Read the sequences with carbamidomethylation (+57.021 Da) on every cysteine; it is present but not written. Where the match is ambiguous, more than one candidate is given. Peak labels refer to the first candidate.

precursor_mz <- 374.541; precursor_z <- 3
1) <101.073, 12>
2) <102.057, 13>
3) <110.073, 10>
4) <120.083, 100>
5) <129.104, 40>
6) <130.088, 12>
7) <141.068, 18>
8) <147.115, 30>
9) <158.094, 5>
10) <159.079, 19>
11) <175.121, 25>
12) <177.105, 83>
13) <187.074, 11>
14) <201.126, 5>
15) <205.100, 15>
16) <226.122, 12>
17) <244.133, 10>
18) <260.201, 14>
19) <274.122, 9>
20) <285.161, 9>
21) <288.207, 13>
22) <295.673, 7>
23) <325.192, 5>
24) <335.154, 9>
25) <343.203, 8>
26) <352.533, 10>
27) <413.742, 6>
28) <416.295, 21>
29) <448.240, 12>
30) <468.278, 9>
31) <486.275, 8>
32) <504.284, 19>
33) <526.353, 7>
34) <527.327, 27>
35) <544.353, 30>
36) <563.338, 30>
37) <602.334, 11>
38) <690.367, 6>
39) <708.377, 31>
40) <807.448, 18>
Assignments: 175.121 -> y1+, 288.207 -> y2+, 504.284 -> y4+, 708.377 -> y6+, 807.448 -> y7+, 468.278 -> y8++, 187.074 -> b2+, 158.094 -> y1-NH3+, 486.275 -> y4-H2O+, 244.133 -> y4-NH3++, 690.367 -> y6-H2O+, 159.079 -> a2+, 343.203 -> internal DKV, 102.057 -> immonium E, 120.083 -> immonium F
Peptide matches:
1) ADKVGFESLR (99%)
Modifications: none; Chemical formula: C49H80N14O16; Bond coverage: 6 of 9; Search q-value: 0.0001; Taxon: Carnobacterium maltaromaticum; Stretches of unproven order: A1-D2, G5-F6, E7-S8

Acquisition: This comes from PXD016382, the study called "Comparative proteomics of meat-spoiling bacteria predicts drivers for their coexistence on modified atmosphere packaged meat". Conditions of this sample: material: bacterial cells; medium: meat simulation medium; time: exponential growth phase. Cleaved with trypsin. The instrument was Q Exactive HF-X, and the fragmentation method was HCD.